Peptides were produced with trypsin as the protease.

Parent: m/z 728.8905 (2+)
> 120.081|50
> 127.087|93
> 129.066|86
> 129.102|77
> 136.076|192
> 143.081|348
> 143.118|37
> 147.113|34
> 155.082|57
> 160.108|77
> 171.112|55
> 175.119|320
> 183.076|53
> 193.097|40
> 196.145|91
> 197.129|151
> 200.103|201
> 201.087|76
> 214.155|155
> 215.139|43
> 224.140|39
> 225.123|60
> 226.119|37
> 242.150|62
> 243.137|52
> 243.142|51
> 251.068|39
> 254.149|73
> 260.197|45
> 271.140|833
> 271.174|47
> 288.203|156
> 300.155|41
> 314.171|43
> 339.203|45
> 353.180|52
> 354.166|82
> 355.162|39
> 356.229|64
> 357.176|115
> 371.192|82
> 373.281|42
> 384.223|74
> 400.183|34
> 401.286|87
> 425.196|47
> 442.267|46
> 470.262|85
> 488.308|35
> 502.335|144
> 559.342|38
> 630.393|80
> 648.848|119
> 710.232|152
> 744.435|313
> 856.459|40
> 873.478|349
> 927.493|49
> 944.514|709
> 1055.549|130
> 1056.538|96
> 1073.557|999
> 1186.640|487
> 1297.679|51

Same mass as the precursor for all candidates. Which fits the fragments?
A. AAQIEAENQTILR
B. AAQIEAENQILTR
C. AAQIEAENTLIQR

Answer: A
Series b and y, matched ions: 13 for A, 11 for B and 10 for C.

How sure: very high
Labelled peaks:
175.119  y1
288.203  y2
401.286  y3
502.335  y4
630.393  y5
744.435  y6
873.478  y7
944.514  y8
1073.557  y9
1186.640  y10
143.081  b2
271.140  b3
384.223  b4
271.174  y2-NH3
856.459  y7-NH3
927.493  y8-NH3
1055.549  y9-H2O
1056.538  y9-NH3
1297.679  y11-NH3
648.848  y11-H2O++
243.142  a3
356.229  a4
183.076  internal-EA-H2O
197.129  internal-TI-H2O
200.103  internal-AQ
201.087  internal-EA
214.155  internal-QI-CO
215.139  internal-TI
242.150  internal-QI
314.171  internal-IEA
353.180  internal-QIE-H2O
371.192  internal-QIE